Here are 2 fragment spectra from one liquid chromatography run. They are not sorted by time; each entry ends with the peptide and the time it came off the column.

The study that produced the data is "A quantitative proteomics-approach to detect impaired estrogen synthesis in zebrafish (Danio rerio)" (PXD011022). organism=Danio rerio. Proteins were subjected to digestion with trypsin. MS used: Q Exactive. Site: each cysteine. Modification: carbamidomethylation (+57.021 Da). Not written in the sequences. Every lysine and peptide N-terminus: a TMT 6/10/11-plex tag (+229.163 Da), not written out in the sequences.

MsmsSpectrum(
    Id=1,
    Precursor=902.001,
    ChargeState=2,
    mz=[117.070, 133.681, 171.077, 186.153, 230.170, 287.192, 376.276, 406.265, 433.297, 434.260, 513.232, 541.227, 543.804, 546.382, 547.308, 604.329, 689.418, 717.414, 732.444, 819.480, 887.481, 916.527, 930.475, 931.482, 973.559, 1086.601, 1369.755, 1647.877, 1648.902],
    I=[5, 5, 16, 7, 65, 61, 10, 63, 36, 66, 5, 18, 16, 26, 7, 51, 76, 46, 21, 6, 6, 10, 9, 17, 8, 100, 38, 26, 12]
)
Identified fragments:
171.08  internal P(+15.99)G
230.17  intact tag
287.19  b1
376.28  y1
406.27  a2
433.30  y2
434.26  b2
541.23  internal P(+15.99)GPSGE
543.80  y9²⁺
546.38  y3
547.31  b3
604.33  b4
689.42  a5
717.41  b5
732.44  y5
819.48  y6
887.48  b7
916.53  y7
973.56  y8
1086.60  y9
1369.76  y12
First choice: GFP(+15.99)GLP(+15.99)GPSGEIGK
Est. probability: 90%
tR = 43.0 min

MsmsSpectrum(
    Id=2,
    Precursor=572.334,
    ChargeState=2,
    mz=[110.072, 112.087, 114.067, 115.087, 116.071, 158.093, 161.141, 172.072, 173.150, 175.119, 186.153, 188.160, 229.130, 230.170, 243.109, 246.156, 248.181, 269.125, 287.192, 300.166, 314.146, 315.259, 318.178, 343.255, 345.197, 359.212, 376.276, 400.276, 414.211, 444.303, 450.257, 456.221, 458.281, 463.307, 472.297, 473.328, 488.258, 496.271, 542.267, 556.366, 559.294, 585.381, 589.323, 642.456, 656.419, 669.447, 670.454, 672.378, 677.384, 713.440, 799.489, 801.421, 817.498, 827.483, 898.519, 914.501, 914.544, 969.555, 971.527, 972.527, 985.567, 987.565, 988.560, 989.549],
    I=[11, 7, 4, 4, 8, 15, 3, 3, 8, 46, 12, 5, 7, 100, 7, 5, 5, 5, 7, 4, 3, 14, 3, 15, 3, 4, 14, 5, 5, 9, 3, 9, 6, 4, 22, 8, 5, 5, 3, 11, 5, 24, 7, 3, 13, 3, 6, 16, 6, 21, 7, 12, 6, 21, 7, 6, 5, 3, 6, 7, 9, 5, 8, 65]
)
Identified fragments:
112.09  imm(R-NH3)
158.09  y1-NH3
175.12  y1
229.13  y2-NH3
230.17  intact tag
243.11  internal AGN
246.16  y2
300.17  y3-NH3
314.15  internal AGNA
315.26  a1
343.26  b1
414.21  y4-NH3
444.30  a2
472.30  b2
488.26  y5
542.27  y6-NH3
559.29  y6
585.38  b3
656.42  b4
672.38  y7
713.44  b5
799.49  a6
801.42  y8
827.48  b6
898.52  b7
969.56  b8
First choice: LELAGNAAR
Est. probability: 99%
tR = 21.4 min